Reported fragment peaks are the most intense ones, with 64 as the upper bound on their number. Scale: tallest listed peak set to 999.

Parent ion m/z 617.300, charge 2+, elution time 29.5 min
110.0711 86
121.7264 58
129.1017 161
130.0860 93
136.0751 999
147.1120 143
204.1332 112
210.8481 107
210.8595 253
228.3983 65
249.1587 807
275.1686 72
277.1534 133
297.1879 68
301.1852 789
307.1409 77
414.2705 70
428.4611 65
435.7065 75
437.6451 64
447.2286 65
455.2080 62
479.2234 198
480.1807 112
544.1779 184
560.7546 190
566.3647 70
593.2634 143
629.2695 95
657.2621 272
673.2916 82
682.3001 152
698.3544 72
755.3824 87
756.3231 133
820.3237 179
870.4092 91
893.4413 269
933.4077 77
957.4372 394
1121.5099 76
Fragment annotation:
y1 +K: 147.1120
y2 +G: 204.1332
y3 +P: 301.1852
y4 +I: 414.2705
y6 +HM[Oxidation]: 698.3544
y7 +G: 755.3824
y8 +D: 870.4092
y8(2+): 435.7065
y9 +S: 957.4372
y9(2+): 479.2234
y10(2+) +Y: 560.7546
b2 +LY: 277.1534
b6: 673.2916
b7 +M[Oxidation]: 820.3237
b8 +I: 933.4077
y1-H2O: 129.1017
y1-NH3: 130.0860
y9-CH4SO: 893.4413
b7-CH4SO: 756.3231
a2: 249.1587
immonium H: 110.0711
immonium Y: 136.0751
Ranking:
#1 LYSDGHM[Oxidation]IPGK (99%)
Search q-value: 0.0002
Observed mass: 1232.585 Da
Stretches of unproven order: none

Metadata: The sample analysed here came from Actinia fragacea. Peptides were generated by digestion with trypsin. Tandem mass spectra were obtained on Q Exactive HF.